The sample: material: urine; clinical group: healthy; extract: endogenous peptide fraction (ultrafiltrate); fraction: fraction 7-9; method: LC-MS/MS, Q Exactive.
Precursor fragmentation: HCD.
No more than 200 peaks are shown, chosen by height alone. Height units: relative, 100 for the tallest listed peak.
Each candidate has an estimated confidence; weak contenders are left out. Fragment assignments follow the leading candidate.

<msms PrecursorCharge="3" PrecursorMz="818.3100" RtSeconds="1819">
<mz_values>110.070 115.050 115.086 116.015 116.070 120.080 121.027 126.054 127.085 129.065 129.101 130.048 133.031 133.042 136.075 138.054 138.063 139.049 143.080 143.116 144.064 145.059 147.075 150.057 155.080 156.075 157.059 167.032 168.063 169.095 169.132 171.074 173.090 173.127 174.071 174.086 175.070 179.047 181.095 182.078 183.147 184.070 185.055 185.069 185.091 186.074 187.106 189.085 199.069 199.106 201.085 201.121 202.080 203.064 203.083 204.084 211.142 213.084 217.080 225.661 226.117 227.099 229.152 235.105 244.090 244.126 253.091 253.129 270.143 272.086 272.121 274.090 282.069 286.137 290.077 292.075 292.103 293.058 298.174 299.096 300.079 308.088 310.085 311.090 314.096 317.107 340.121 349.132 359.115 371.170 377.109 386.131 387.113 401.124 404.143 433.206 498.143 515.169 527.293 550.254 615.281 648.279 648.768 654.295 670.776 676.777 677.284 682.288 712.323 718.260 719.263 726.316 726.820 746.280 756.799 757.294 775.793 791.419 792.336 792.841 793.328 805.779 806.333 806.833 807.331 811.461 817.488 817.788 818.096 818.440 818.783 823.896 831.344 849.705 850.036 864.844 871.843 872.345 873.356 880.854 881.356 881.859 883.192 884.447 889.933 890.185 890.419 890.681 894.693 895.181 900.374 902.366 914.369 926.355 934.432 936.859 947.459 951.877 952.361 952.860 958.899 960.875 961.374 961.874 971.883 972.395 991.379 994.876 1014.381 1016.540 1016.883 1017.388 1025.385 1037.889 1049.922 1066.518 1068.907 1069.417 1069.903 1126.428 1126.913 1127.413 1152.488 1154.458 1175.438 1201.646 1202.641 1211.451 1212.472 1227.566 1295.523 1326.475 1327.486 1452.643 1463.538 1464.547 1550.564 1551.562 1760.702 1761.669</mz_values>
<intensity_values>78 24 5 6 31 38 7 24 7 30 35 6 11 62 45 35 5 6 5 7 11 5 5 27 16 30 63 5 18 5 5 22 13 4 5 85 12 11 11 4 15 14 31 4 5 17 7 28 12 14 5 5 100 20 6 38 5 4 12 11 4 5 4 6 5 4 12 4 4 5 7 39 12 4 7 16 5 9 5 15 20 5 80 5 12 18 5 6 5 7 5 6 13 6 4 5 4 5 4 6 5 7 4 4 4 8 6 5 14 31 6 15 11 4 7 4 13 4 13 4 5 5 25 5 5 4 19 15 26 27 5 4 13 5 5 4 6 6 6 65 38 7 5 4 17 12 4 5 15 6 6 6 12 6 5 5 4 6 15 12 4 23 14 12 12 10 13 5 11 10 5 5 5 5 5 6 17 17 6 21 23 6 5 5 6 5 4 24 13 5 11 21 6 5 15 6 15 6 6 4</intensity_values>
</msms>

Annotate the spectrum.
- 150.057: y1 +M
- 310.085: y2 +C[+57.0215]
- 718.260: y6
- 831.344: y7 +L
- 991.379: y8 +C[+57.0215]
- 1211.451: y10 +GY
- 1326.475: y11 +D
- 1463.538: y12 +H
- 1550.564: y13 +S
- 775.793: y13(2+)
- 1760.702: y15 +PL
- 880.854: y15(2+)
- 960.875: y16(2+) +C[+57.0215]
- 1025.385: y17(2+) +E
- 1068.907: y18(2+) +S
- 1126.428: y19(2+) +D
- 202.080: b2 +NS
- 317.107: b3 +D
- 404.143: b4 +S
- 936.859: b16(2+)
- 292.075: y2-H2O
- 871.843: y15-H2O(2+)
- 951.877: y16-H2O(2+)
- 184.070: b2-H2O
- 185.055: b2-NH3
- 299.096: b3-H2O
- 300.079: b3-NH3
- 386.131: b4-H2O
- 387.113: b4-NH3
- 515.169: b5-H2O
- 1014.381: b18-NH3(2+)
- 174.086: a2
- 173.127: int(LS-CO)
- 175.070: int(SD-CO)
- 183.147: int(PL-CO)
- 189.085: int(SE-CO)
- 199.069: int(SE-H2O)
- 201.121: int(LS)
- 203.064: int(SD)
- 211.142: int(PL)
- 217.080: int(SE)
- 253.091: int(HD)
- 272.121: int(DGV)
- 290.077: int(EC[+57.0215])
- 298.174: int(PLS)
- 340.121: int(SHD)
- 371.170: int(C[+57.0215]PL)
- 377.109: int(SEC[+57.0215])
- 550.254: int(PLSHD)
- 110.070: immonium H
- 133.042: immonium C(cam)
- 136.075: immonium Y
- 203.083: b2 iso1
- 311.090: y2 iso1
- 719.263: y6 iso1
- 872.345: y15-H2O(2+) iso1
- 881.356: y15(2+) iso1
- 881.859: y15(2+) iso2
- 961.374: y16(2+) iso1
- 961.874: y16(2+) iso2
- 1069.417: y18(2+) iso1
- 1327.486: y11 iso1
- 1464.547: y12 iso1
- 1551.562: y13 iso1

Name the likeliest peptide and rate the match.
* NSDSEC[+57.0215]PLSHDGYC[+57.0215]LHDGVC[+57.0215]M, very strong